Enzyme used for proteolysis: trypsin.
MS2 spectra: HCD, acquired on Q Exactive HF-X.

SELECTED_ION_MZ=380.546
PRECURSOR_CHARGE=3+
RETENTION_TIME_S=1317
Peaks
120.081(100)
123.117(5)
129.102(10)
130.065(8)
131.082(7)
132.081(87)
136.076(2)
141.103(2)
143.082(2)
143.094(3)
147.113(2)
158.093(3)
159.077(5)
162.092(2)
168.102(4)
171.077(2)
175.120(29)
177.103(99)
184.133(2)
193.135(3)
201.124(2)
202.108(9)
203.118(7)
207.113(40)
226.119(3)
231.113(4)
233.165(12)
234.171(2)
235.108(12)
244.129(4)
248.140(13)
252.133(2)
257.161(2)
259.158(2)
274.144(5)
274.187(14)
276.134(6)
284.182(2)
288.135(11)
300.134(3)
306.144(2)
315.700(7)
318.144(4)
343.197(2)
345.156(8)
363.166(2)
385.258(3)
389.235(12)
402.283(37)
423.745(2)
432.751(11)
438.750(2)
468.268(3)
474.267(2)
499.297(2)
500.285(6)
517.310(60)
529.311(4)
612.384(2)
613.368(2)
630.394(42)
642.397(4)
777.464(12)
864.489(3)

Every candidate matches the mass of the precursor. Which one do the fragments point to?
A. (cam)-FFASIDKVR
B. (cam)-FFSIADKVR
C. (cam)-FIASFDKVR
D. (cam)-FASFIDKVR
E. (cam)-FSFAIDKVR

Answer: D

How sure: strong, 85%
Labelled peaks: 120.081 imm F; 131.082 int. AS-CO; 158.093 y1-NH3; 159.077 int. AS; 175.120 y1; 177.103 a1; 193.135 y3-NH3²⁺; 207.113 int. SF-CO; 235.108 int. SF; 244.129 int. DK; 248.140 a2; 257.161 y2-NH3; 259.158 y4²⁺; 274.187 y2; 276.134 b2; 288.135 int. ASF-H2O; 306.144 int. ASF; 315.700 y5²⁺; 343.197 int. DKV; 345.156 b3-H2O; 363.166 b3; 385.258 y3-NH3; 389.235 y6²⁺; 402.283 y3; 423.745 y7-H2O²⁺; 432.751 y7²⁺; 468.268 y8²⁺; 499.297 y4-H2O; 500.285 y4-NH3; 517.310 y4; 612.384 y5-H2O; 613.368 y5-NH3; 630.394 y5; 777.464 y6; 864.489 y7